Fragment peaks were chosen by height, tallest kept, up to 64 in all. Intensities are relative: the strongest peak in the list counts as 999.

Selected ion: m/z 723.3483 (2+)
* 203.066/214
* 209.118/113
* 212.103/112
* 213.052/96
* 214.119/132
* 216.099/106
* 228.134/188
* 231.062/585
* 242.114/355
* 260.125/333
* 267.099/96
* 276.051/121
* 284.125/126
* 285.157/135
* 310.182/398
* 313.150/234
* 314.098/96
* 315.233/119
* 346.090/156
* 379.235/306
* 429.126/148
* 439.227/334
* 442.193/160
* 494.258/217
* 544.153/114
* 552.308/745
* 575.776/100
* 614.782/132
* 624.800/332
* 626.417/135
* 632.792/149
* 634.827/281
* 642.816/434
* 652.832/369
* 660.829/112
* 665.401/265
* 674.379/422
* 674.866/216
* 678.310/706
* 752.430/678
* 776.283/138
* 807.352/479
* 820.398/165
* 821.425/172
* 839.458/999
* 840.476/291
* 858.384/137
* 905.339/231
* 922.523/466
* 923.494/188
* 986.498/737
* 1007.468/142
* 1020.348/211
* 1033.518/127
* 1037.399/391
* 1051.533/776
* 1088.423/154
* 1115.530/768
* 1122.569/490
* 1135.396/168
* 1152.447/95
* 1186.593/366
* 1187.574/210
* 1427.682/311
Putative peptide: TGTAEM[+15.9949]SSILEER[+6.0201] (99%)
Modified residues: oxidation on M6 and a heavy SILAC label on R13; Formula: C51[13C]6H98N16O25S; Calculated monoisotopic mass: 1444.6811 Da; Intensity explained: 40%; Bonds covered: 9 of 12; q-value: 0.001; Species: Homo sapiens; Neutral mass: 1444.682 Da; Order taken from the database: T1-T3, E12-R13
Matched peaks:
310.18  y2
439.23  y3
552.31  y4
665.40  y5
752.43  y6
839.46  y7
986.50  y8
1115.53  y9
1186.59  y10
260.13  b3
1007.47  b10
1051.53  y9-CH4SO
242.11  b3-H2O
313.15  b4-H2O
442.19  b5-H2O

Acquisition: The sample comes from Homo sapiens. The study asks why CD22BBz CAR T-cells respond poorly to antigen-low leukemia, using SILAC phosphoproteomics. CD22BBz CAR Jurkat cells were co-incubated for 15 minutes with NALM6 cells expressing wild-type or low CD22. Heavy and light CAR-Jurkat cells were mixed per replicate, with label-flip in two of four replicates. Cleavage enzyme: trypsin. Spectra were acquired on Q Exactive HF-X. The peak lists were processed by MaxQuant, which moves fragments of known charge to their 1+ m/z.